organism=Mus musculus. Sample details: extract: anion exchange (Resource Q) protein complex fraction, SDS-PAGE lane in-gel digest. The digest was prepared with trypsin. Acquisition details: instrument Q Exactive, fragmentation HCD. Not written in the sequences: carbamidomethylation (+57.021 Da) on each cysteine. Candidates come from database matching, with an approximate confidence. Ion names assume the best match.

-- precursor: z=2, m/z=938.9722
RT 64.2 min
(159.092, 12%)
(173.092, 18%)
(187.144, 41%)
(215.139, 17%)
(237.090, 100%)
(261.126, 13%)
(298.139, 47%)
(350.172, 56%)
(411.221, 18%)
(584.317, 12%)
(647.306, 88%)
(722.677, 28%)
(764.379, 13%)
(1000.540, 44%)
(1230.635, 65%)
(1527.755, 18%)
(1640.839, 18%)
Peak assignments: 237.09 -> y2 +M(ox)A, 350.17 -> y3 +I, 647.31 -> y6 +PAE, 215.14 -> b2 +TI, 1000.54 -> b9, 1230.64 -> b11 +TE, 1527.76 -> b14 +PAE, 764.38 -> b14²⁺, 1640.84 -> b15 +I, 173.09 -> y2-CH4SO, 187.14 -> a2, 261.13 -> int IM(ox), 298.14 -> int EPA, 411.22 -> int PAEI, 159.09 -> imm(W)
Putative peptide: TIWDGSKLVTEPAEIM(ox)A (good, 90%)
Mods: oxidation on M16
Chemical formula: C83H133N19O28S
Precursor mass error: +0.5 ppm
Intensity explained: 93%
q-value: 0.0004
From protein: Adenylyl cyclase-associated protein 2 (Cap2, Q9CYT6)
Protein positions: 460-476
Species: Mus musculus
Observed mass: 1875.930 Da